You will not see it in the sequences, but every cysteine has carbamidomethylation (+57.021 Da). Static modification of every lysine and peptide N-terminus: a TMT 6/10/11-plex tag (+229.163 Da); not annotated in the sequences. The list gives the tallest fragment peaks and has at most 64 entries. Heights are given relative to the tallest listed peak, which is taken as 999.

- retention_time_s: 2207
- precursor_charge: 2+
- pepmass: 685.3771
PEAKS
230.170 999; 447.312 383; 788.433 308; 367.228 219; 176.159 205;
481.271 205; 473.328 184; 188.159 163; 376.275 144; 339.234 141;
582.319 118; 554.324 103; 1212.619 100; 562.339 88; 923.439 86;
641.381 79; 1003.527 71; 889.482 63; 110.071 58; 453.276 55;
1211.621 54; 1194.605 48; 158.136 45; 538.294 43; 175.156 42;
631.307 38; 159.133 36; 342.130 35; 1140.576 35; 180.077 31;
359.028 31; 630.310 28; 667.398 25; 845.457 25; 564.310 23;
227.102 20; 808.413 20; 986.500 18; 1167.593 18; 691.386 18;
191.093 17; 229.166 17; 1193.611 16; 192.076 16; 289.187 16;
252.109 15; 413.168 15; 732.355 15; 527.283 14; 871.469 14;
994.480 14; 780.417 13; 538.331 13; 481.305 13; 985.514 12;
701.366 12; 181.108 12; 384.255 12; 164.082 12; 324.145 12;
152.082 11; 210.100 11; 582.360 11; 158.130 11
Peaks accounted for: 376.275 y1 +K | 447.312 y2 +A | 562.339 y3 +D | 691.386 y4 +E | 788.433 y5 +P | 889.482 y6 +T | 1003.527 y7 +N | 367.228 b1 +H | 481.271 b2 +N | 582.319 b3 +T | 808.413 b5 +PE | 923.439 b6 +D | 994.480 b7 +A | 871.469 y6-H2O | 985.514 y7-H2O | 986.500 y7-NH3 | 564.310 b3-H2O | 339.234 a1 | 453.276 a2 | 554.324 a3 | 780.417 a5 | 227.102 int(PE) | 342.130 int(PED) | 413.168 int(PEDA) | 110.071 imm(H) | 230.170 whole tag
Plausible peptides: {"HNTPEDAK": "99%"}
Elemental formula: C53[13C]8H98N14[15N]2O19
Monoisotopic mass: 1368.7403 Da
Error: -0.5 ppm
Source protein: Dolichyl-diphosphooligosaccharide--protein glycosyltransferase subunit STT3A (STT3A, P46977)
Order not fixed by the main ion series: none

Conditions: The sample under study is from Homo sapiens. Conditions of this sample: strain: KKU-100; material: biliary tract cancer cells; extract: whole proteome. The enzyme used for digestion was trypsin. Analysis was carried out on Q Exactive.